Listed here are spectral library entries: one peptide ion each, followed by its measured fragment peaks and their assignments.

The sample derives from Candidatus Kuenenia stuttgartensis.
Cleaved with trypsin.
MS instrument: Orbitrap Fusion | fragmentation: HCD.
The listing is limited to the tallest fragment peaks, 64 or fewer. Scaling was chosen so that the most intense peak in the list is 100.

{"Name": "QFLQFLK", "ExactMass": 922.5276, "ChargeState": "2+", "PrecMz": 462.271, "MZ": [120.081,121.416,121.431,129.103,130.087,131.119,147.114,149.046,160.044,167.057,173.473,176.021,178.054,186.092,200.140,203.119,223.065,224.541,225.044,225.125,228.136,230.130,231.114,233.166,242.151,242.188,243.744,244.166,248.141,250.138,258.125,259.109,260.198,261.161,276.136,341.019,344.198,359.030,371.210,372.194,388.238,388.750,389.220,407.267,429.091,445.122,453.268,471.274,499.269,500.253,517.316,518.300,535.327,536.291,549.317,613.374,618.343,631.384,646.338,648.411,696.386,731.428,759.422,795.480], "relInt": [45,2,2,29,29,4,53,4,2,8,5,4,5,7,13,4,3,2,3,2,3,25,53,12,26,6,3,3,18,4,21,6,25,5,10,12,8,100,15,15,5,2,34,41,36,2,42,5,49,7,15,39,26,2,6,5,16,4,39,46,15,3,8,9], "assignment": ["immonium F","","","y_1-H2O","y_1-NH3","","y_1","","","","","","","","","","","","","","","","","int(FL-CO)","int(LQ)","y_2-H2O","","","a_2","","b_2-H2O","b_2-NH3","y_2","int(FL)","b_2","","","","b_3-H2O","b_3-NH3","","","b_3","y_3","","","prec-H2O²⁺","","b_4-H2O","b_4-NH3","y_4-H2O","y_4-NH3","y_4","int(FLQF)","","","","y_5-NH3","b_5-H2O","y_5","","","b_6-H2O","y_6"]}
Reliability: high

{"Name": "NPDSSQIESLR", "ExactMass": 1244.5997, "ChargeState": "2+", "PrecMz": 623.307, "MZ": [129.103,136.077,175.120,178.054,184.109,185.093,195.078,209.105,210.027,212.104,213.088,268.095,276.157,288.205,292.095,293.079,300.121,309.121,310.105,327.132,328.116,351.132,352.116,369.143,375.237,379.127,397.138,407.122,414.164,449.133,456.175,466.160,483.186,484.170,486.270,504.281,515.213,535.181,548.279,553.193,557.284,566.289,594.219,596.787,597.279,605.793,606.286,612.229,614.308,614.798,617.365,639.303,727.414,728.397,745.425,815.434,832.458,859.389,901.480,919.490,1016.507,1034.518,1044.502,1131.571], "relInt": [5,4,15,11,11,8,17,3,3,21,15,5,3,6,19,13,7,7,20,6,4,3,4,6,34,6,10,5,5,4,4,8,4,6,5,62,4,4,3,4,16,51,4,5,7,11,10,4,5,6,65,3,5,12,42,4,49,7,6,100,6,60,3,4], "assignment": ["","","y_1","","a_2","int(PD-CO)","b_2-NH3","","","b_2","int(PD)","","","y_2","","","int(PDS)","b_3-H2O","b_3-NH3","b_3","","","","","y_3","","b_4-NH3","","b_4","","","","b_5-H2O","b_5-NH3","y_4-H2O","y_4","int(PDSSQ)","","","","y_10-H2O²⁺","y_10²⁺","","","","","","b_6-NH3","prec-H2O²⁺","prec-NH3²⁺","y_5","","y_6-H2O","y_6-NH3","y_6","y_7-NH3","y_7","","y_8-H2O","y_8","y_9-H2O","y_9","","y_10"]}
Reliability: high

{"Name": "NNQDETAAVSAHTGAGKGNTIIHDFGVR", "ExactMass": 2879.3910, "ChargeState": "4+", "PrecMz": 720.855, "MZ": [120.082,129.103,136.076,175.120,178.054,184.073,195.041,210.027,212.068,229.095,244.094,245.078,270.183,290.188,318.183,323.101,328.116,340.127,357.154,365.687,399.153,417.252,438.128,478.280,488.202,593.307,593.983,646.673,659.585,679.696,697.705,703.375,703.710,712.846,716.852,717.101,727.054,727.389,730.368,760.737,761.071,771.418,771.919,798.082,803.751,821.942,836.423,842.095,842.428,843.453,873.439,879.109,890.471,890.973,925.989,956.536,969.506,1019.041,1019.542,1054.559,1055.061,1090.077,1140.603,1228.648], "relInt": [17,22,29,21,28,37,26,19,56,66,16,20,15,20,26,28,16,34,27,25,16,20,21,86,14,43,14,30,14,33,16,45,87,17,15,16,52,85,100,48,79,39,50,27,22,64,18,31,66,96,20,34,52,66,27,27,93,36,58,34,55,34,19,25], "assignment": ["immonium F","","","y_1","","","","","b_2-NH3","b_2","int(QD)","int(DE)","","","","","","b_3-NH3","b_3","y_6²⁺","","","","y_4","","y_5","y_17³⁺","y_19³⁺","","y_20³⁺","","y_21³⁺","y_21³⁺ iso1","","","","y_22³⁺","y_22³⁺ iso1","y_6","y_23³⁺","y_23³⁺ iso1","y_15²⁺","y_15²⁺ iso1","","y_24³⁺","y_16²⁺","","y_25³⁺","y_25³⁺ iso1","y_7","","","y_17²⁺","y_17²⁺ iso1","y_18²⁺","y_8","y_19²⁺","y_20²⁺","y_20²⁺ iso1","y_21²⁺","y_21²⁺ iso1","y_22²⁺","y_23²⁺","y_11"]}
Reliability: high

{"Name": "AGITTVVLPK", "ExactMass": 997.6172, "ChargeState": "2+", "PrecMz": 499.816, "MZ": [120.082,129.067,129.103,130.087,136.077,143.119,147.114,171.114,173.471,175.109,178.054,185.093,187.145,197.130,199.145,201.125,203.104,214.156,215.140,219.150,226.156,242.151,244.167,254.151,272.162,284.162,298.178,300.193,302.173,325.189,343.199,348.228,357.251,361.236,373.246,383.231,397.247,401.242,408.226,413.278,415.257,417.778,426.237,454.269,455.294,456.320,478.305,486.331,490.813,496.316,507.295,514.326,525.306,553.337,555.389,624.375,656.438,721.465,737.459,739.475,752.361,757.486,870.570,927.592], "relInt": [5,6,10,4,2,9,10,3,3,2,3,5,7,5,3,5,4,3,12,3,11,13,80,3,6,9,3,12,11,4,9,3,26,7,4,4,6,24,3,3,4,3,2,3,6,16,6,4,4,10,3,9,3,2,19,3,48,8,2,3,3,100,5,8], "assignment": ["","b_2","y_1-H2O","y_1-NH3","","int(GI-CO)","y_1","int(GI)","","int(TT-CO)","","int(TT-H2O)","int(IT-CO)","int(IT-H2O)","int(VV)","int(TV)","int(TT)","a_3","int(IT)","","y_2-H2O","b_3","y_2","int(GIT-H2O)","int(GIT)","int(TTV-H2O)","","int(TVV)","int(TTV)","b_4-H2O","b_4","","y_3","","","","","int(TTVV)","","int(TVVL)","int(ITTV)","","b_5-H2O","","y_9-H2O²⁺","y_4","","","prec-H2O²⁺","","","","b_6-H2O","","y_5","b_7-H2O","y_6","","b_8-H2O","y_7-H2O","","y_7","y_8","y_9"]}
Reliability: high

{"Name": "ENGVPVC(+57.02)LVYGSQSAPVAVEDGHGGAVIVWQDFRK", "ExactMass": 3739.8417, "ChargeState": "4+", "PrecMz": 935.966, "MZ": [131.287,136.077,139.620,148.772,148.903,158.926,160.044,169.135,170.058,173.470,178.054,182.468,197.130,210.027,211.551,226.084,228.745,228.814,248.201,248.279,262.058,270.250,283.105,295.372,301.116,336.168,337.153,354.179,357.161,372.190,382.174,400.185,439.167,450.284,455.082,470.245,569.315,727.384,732.379,741.072,785.420,789.402,869.422,879.452,907.458,907.958,956.992,968.493,978.521,992.507,1042.547,1073.516,1090.571,1114.901,1126.090,1126.592,1169.606,1225.122,1277.153,1305.662,1375.758,1387.195,1436.733,1569.833], "relInt": [7,10,7,6,6,6,8,13,6,13,81,6,9,32,7,9,7,6,6,6,10,6,16,6,31,14,11,17,14,13,12,16,14,14,8,21,28,14,14,13,7,6,6,16,7,8,13,8,12,21,8,6,100,11,12,18,26,7,7,23,10,22,7,6], "assignment": ["","immonium Y","","","","","","int(VP-CO)","","","","","int(VP)","","","b_2-H2O","","","","","","","b_3-H2O","","b_3","","","","int(PVC(+57.02))","a_4","b_4-H2O","b_4","","y_3","","int(PVC(+57.02)L)","int(PVC(+57.02)LV)","y_20³⁺","int(PVC(+57.02)LVY)","","y_14²⁺","","b_8","y_6","y_16²⁺","y_16²⁺ iso1","y_17²⁺","b_9","y_7","y_18²⁺","","","y_20²⁺","","y_21²⁺","y_21²⁺ iso1","y_22²⁺","y_23-NH3²⁺","y_24²⁺","y_25²⁺","y_12","y_26²⁺","y_27²⁺","y_14"]}
Reliability: high

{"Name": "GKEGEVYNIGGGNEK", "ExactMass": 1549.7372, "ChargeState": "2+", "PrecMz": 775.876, "MZ": [123.802,123.810,123.828,129.103,131.423,131.426,131.444,131.610,139.768,139.787,139.838,139.861,139.881,147.864,148.930,149.129,149.191,159.008,159.104,160.044,166.999,170.384,176.021,178.054,182.525,182.567,182.637,182.773,186.125,196.287,196.340,196.563,210.026,211.739,212.022,212.042,228.812,229.009,229.015,229.170,229.290,248.497,248.504,248.671,268.986,270.574,270.905,276.019,278.015,294.030,296.095,324.595,324.969,357.852,358.280,358.300,441.329,561.265,674.351,788.394,951.457,1050.527,1236.590,1365.635], "relInt": [6,6,7,13,6,6,7,6,7,6,6,6,6,6,6,6,6,6,7,22,11,7,8,100,6,6,6,13,12,7,7,7,54,6,10,14,6,6,6,6,6,6,6,6,29,6,8,29,16,6,8,7,6,6,6,7,6,23,8,9,21,13,17,13], "assignment": ["","","","y_1-H2O","","","","","","","","","","","","","","","","","","","","","","","","","b_2","","","","","","","","","","","","","","","","","","","","","","","","","","","","","y_6","y_7","y_8","y_9","y_10","y_12","y_13"]}
Reliability: high